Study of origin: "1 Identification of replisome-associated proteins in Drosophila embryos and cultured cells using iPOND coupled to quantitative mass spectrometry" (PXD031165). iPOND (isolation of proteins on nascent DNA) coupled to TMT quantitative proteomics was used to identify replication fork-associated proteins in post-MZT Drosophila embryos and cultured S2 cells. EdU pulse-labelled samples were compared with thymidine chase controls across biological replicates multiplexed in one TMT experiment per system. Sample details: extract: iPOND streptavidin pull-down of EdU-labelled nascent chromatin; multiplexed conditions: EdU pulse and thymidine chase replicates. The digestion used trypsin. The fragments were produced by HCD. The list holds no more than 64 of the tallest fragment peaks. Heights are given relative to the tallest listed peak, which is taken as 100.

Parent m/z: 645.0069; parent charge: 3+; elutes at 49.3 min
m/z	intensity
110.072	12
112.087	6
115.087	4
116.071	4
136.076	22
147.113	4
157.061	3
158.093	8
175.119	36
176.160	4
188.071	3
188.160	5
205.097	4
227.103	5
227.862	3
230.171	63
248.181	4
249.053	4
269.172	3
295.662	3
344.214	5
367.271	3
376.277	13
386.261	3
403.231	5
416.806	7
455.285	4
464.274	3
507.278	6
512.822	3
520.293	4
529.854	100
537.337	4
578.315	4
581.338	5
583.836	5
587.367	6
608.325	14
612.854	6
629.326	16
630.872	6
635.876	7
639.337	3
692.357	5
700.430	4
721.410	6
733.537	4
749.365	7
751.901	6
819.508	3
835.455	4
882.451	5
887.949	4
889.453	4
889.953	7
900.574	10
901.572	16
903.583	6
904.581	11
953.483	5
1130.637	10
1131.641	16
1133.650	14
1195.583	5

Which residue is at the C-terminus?
Arginine, i.e. R.

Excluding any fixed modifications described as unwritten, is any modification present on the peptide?
Yes, the following: a TMT 6/10/11-plex tag on the N-terminus.

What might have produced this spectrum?
- [+229.1629]-NYTLNQANRPEVER (99%)

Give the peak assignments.
112.087 immonium R-17 | 136.076 immonium Y | 158.093 y1-17 | 175.119 y1 | 230.171 cleaved tag | 344.214 b1 | 403.231 y3 | 507.278 b2 | 608.325 b3 | 629.326 y5 | 639.337 precursor-17^3 | 721.410 b4 | 835.455 b5 | 882.451 y7-17 | 953.483 y8-17 | 1195.583 y10-17

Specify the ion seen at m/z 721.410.
m/z 721.410 is assigned as b4, that is, the first 4 residues (NYTL), charge 1+.

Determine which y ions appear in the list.
y1, y3 and y5.

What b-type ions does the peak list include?
b1, b2, b3, b4 and b5.

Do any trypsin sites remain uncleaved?
There are none.